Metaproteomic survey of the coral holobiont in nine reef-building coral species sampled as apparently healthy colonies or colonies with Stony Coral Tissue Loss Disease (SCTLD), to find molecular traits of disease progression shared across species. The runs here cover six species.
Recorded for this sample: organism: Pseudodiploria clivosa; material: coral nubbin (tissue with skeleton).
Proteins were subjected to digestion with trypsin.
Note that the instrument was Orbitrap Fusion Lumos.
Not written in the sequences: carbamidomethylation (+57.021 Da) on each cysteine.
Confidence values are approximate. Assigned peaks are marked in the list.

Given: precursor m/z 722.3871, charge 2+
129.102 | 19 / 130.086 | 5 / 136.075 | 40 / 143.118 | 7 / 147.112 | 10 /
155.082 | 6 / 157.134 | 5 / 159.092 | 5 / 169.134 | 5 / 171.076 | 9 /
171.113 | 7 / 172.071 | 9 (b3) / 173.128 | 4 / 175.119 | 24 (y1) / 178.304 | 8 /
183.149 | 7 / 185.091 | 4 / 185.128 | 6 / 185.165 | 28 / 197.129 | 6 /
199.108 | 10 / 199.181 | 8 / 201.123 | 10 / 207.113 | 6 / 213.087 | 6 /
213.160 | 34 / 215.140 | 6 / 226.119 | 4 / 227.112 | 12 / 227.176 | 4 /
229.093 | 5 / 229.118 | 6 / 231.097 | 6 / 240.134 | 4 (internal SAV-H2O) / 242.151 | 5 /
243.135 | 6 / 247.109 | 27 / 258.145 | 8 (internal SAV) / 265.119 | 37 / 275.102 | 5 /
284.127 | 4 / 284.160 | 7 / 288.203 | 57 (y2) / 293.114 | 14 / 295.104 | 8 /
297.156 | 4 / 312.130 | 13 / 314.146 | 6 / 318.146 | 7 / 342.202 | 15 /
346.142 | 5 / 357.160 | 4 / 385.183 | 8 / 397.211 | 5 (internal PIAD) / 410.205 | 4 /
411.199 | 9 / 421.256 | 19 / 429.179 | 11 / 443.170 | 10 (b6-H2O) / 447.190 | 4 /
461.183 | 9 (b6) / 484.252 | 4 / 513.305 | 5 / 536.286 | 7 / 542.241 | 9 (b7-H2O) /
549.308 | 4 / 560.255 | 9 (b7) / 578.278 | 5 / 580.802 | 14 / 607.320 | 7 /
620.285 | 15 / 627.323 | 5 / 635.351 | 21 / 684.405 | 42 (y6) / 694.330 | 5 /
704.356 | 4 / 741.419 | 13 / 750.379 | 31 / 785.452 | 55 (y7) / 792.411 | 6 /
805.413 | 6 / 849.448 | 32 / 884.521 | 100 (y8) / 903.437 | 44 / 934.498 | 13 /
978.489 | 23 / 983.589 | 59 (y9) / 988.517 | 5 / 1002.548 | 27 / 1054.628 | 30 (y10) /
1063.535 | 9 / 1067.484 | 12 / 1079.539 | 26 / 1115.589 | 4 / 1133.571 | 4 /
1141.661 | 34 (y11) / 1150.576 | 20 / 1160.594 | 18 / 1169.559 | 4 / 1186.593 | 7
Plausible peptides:
1. GGGMSAVVTPIADIR [99%]
Calculated monoisotopic mass: 1442.7551 Da | Explained intensity: 34% | Bonds covered: 9 of 14 | Observed mass: 1442.760 Da | Termini: one end was not made by the enzyme